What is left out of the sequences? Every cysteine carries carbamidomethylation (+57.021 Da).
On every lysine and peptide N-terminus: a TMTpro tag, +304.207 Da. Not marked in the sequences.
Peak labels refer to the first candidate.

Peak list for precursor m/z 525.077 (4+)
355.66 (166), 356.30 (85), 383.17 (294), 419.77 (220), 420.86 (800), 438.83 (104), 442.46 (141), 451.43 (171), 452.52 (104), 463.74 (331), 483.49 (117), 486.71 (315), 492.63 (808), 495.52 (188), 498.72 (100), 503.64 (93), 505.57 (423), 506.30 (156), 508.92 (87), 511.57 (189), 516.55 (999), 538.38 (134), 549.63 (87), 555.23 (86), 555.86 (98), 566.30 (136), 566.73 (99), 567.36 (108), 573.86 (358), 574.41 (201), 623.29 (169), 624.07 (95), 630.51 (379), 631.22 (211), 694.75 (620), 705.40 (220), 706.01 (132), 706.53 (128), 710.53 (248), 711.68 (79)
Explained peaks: 451.43: y1 | 566.30: y2 | 623.29: y3 | 710.53: y4 | 573.86: b6^2 | 630.51: b7^2 | 694.75: b8^2 | 711.68: y4+i
Proposed sequence: KGPALAIQSGDK
Certainty: firm, 99%
Chemical formula: C75[13C]21H164N18[15N]6O26
Monoisotopic mass: 2096.2775 Da
Matched intensity: 23%
Measured neutral mass: 2096.279 Da

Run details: The sample was sourced from Mus musculus. Conditions of this sample: material: retina; mixed conditions: nine mouse strains at 4, 12 and 18 months, both sexes, plus pooled carrier channel. The proteins underwent trypsin digestion. Spectra were recorded on Orbitrap Eclipse using CID fragmentation. Fragment tolerance: 0.5 m/z.